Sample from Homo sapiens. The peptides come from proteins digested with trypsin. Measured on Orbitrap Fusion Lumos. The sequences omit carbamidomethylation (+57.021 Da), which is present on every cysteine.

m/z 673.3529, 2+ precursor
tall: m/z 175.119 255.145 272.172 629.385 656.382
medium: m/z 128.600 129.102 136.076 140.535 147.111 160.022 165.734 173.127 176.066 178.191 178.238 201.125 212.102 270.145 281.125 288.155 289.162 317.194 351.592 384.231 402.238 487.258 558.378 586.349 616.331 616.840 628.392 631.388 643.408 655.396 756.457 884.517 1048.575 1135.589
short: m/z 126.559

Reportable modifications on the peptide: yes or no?
Modifications to report: none.

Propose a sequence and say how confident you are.
NPSYQGIWKPR 99%

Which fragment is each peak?
136.076: imm. Y, 175.119: y1, 212.102: b2, 255.145: y2-NH3, 272.172: y2, 281.125: b3-H2O, 586.349: y4, 616.331: y10(2+), 756.457: y6, 884.517: y7

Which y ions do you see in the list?
y1, y2, y4, y6, y7 and y10.